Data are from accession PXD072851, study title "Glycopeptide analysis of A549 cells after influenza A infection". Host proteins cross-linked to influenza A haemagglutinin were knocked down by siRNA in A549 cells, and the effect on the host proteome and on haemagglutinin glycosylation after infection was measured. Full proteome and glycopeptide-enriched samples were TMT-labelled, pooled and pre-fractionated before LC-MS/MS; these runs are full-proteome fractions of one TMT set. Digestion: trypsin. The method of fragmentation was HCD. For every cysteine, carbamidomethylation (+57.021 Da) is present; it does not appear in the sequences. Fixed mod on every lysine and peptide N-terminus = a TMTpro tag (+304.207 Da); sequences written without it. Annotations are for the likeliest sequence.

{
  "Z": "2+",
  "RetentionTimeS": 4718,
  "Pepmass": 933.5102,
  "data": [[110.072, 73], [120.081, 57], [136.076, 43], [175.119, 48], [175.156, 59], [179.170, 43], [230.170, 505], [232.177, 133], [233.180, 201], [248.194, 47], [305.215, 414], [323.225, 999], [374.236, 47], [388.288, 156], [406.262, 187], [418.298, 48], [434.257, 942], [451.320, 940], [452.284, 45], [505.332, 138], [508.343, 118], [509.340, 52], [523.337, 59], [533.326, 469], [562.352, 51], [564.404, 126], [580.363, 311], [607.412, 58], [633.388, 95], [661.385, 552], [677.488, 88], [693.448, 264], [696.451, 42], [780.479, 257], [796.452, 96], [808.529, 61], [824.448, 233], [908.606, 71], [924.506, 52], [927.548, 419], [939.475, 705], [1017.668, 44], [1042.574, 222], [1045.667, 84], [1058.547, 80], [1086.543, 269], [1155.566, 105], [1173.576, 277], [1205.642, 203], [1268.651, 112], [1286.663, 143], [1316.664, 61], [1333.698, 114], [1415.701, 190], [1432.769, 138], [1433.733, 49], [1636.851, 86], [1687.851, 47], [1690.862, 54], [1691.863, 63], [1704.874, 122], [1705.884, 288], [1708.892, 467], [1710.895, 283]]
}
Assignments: y1 = 451.320; y2 = 580.363; y3 = 693.448; y4 = 780.479; y5 = 927.548; y6 = 1042.574; y7 = 1205.642; y8 = 1333.698; y9 = 1432.769; b1 = 434.257; b2 = 533.326; b3 = 661.385; b4 = 824.448; b5 = 939.475; b6 = 1086.543; b7 = 1173.576; b8 = 1286.663; b9 = 1415.701; y2-18 = 562.352; y8-17 = 1316.664; b7-18 = 1155.566; b8-18 = 1268.651; a1 = 406.262; a2 = 505.332; a3 = 633.388; a4 = 796.452; a6 = 1058.547; precursor-18^2 = 924.506; F immonium = 120.081; Y immonium = 136.076; cleaved tag = 305.215
Possible peptides:
1. EVQYDFSLEK (99%)
Mods: only the fixed ones; Molecular formula: C73[13C]14H134N14[15N]4O26; Error: -0.5 ppm; Matched intensity: 64%; Cleavages seen: 9 of 9; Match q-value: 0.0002; Species: Homo sapiens; Measured neutral mass: 1865.006 Da; Stretches of unproven order: none